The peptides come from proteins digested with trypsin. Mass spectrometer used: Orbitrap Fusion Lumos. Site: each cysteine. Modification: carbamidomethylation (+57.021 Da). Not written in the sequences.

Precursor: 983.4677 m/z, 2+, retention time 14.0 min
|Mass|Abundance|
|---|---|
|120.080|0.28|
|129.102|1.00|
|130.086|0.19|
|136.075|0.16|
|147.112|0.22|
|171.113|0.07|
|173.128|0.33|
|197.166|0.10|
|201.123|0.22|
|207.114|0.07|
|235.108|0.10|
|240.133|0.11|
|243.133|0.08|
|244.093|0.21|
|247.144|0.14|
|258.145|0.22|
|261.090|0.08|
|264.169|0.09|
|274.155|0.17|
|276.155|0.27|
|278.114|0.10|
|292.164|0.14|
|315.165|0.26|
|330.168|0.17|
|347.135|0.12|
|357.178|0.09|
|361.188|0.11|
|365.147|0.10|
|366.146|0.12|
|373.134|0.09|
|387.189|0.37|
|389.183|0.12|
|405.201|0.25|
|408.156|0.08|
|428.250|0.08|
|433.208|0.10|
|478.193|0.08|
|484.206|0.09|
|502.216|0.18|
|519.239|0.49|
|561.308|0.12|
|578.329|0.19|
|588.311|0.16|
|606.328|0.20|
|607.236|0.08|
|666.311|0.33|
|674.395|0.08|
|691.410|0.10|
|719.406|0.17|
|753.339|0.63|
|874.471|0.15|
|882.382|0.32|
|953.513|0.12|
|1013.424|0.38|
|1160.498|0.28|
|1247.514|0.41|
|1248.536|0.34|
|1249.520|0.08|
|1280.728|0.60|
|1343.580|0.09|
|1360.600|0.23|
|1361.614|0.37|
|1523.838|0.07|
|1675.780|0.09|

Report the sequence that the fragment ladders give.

Converting the precursor at m/z 983.4677 (2+) to neutral mass gives 1964.921 Da.

Stepping through the y ions from the C-terminus, beginning from water plus a proton (19.018):
y1 147.112: +128.094 = K
y2 276.155: +129.043 = E
y3 405.201: +129.046 = E
y4 519.239: +114.038 = N
y5 666.311: +147.072 = F
y6 753.339: +87.028 = S
y7 882.382: +129.043 = E
y8 1013.424: +131.042 = M
y9 1160.498: +147.074 = F
y10 1247.514: +87.016 = S
y11 1360.600: +113.086 = L/I
From the last y ion to the intact peptide (MH+): 605.33 = a gap, left open

For the b series, read from the N-terminus and start from a proton (1.007):
b2 292.164: +291.157 = a gap (could be K + Y, in either order)
b? 606.328: +314.164 = a gap (could be K + W, in either order)
b? 719.406: +113.078 = L/I
b? 953.513: +234.107 = a gap (could be A + Y, or F + S, or H + P, in either order)

Sequence with mass gaps: [291.157 Da][314.164 Da]LSFMESFNEEK. Each L may be isoleucine.

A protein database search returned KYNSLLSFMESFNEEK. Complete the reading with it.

KY weighs 291.158, for the gap of 291.157.
NSL weighs 314.159, for the gap of 314.164.
The whole peptide comes to 1964.919 Da, against 1964.921 measured.

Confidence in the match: 99%
Fragment annotation: 120.080 [Imm-F] | 129.102 [y1-18] | 130.086 [y1-17] | 136.075 [Imm-Y] | 147.112 [y1] | 173.128 [internal SL-28] | 201.123 [internal SL] | 207.114 [internal SF-28] | 235.108 [internal SF] | 244.093 [internal NE] | 258.145 [y2-18] | 261.090 [internal ME] | 264.169 [a2] | 274.155 [b2-18] | 276.155 [y2] | 278.114 [internal YN] | 292.164 [b2] | 315.165 [internal NSL] | 347.135 [internal YNS-18] | 365.147 [internal YNS] | 366.146 [internal SFM] | 373.134 [internal NEE] | 387.189 [y3-18] | 389.183 [b3-17] | 405.201 [y3] | 408.156 [internal FME] | 428.250 [internal NSLL] | 478.193 [internal ESFN] | 502.216 [y4-17] | 519.239 [y4] | 578.329 [a5] | 588.311 [b5-18] | 606.328 [b5] | 666.311 [y5] | 691.410 [a6] | 719.406 [b6] | 753.339 [y6] | 882.382 [y7] | 953.513 [b8] | 1013.424 [y8] | 1160.498 [y9] | 1247.514 [y10] | 1343.580 [y11-17] | 1360.600 [y11] | 1361.614 [y11 isotope]